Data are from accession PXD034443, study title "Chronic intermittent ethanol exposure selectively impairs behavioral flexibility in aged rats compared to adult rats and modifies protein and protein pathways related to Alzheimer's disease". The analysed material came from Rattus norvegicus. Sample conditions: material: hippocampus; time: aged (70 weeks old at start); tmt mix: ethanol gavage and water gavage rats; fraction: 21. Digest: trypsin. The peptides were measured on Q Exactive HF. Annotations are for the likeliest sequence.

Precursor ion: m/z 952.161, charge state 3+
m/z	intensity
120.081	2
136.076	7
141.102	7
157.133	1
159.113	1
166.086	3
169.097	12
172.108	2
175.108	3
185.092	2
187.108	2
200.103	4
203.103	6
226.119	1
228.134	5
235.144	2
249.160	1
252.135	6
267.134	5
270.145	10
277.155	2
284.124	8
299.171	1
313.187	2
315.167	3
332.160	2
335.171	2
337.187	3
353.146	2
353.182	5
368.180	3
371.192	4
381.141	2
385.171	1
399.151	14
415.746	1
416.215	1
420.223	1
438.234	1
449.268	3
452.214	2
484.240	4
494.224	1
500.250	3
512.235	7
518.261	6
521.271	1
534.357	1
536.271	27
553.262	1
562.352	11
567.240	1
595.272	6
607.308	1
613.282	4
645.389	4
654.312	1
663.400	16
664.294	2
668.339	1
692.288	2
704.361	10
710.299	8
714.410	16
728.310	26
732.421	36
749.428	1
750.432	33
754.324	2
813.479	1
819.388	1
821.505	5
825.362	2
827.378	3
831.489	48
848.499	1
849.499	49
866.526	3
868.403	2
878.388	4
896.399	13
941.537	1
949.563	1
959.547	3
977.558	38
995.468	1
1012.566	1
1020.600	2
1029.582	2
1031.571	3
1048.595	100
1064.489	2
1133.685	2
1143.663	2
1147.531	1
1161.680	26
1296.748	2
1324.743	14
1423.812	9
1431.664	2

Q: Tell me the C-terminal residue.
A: Phenylalanine, symbol F.

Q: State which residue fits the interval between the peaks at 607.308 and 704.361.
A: The observed gap, 97.053, agrees with the residue mass of proline (P), 97.053.

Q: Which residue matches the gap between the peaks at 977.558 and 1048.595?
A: Here the gap is 71.037, a match for alanine (A) with its residue mass of 71.037.

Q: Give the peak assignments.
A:
120.081: immonium F
136.076: immonium Y
141.102: int. PA-CO
159.113: int. SV-CO
166.086: y1
169.097: int. PA
172.108: int. QA-CO
175.108: int. TT-CO
185.092: int. TT-H2O
187.108: int. SV
200.103: int. QA
203.103: int. TT
228.134: int. VQ
249.160: int. IY-CO
252.135: int. PAT-H2O
267.134: y2
270.145: int. PAT
277.155: int. IY
284.124: int. PAD
299.171: int. VQA
313.187: int. QAI
315.167: int. SVQ
337.187: int. PAPA
368.180: y3
371.192: int. PATT
385.171: int. TDPA
399.151: int. PADD
416.215: int. TSVQ
438.234: int. PAPAT
449.268: b2
512.235: int. PADDL
518.261: y5-H2O
534.357: a3
536.271: y5
562.352: b3
607.308: y6
613.282: int. PADDLT
645.389: b4-H2O
663.400: b4
704.361: y7
732.421: b5-H2O
750.432: b5
819.388: y8
821.505: a6
831.489: b6-H2O
849.499: b6
949.563: a7
959.547: b7-H2O
977.558: b7
1020.600: a8
1031.571: b8-NH3
1048.595: b8
1133.685: a9
1143.663: b9-H2O
1161.680: b9
1296.748: a10
1324.743: b10
1423.812: b11
1431.664: y14

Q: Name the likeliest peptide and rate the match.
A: [+304.2071]-GSITSVQAIYVPADDLTDPAPATTF
Assignment confidence: 99%
Could also be: none

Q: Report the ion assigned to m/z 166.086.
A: It is y1 at m/z 166.086: the last residue (F), charge 1+.

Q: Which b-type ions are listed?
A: b2, b3, b4, b5, b6, b7, b8, b9, b10 and b11.

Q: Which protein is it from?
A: ATP synthase F(1) complex catalytic subunit beta, mitochondrial (Atp5f1b, P10719), residues 352 to 376 (other genes whose proteins hold it: 1).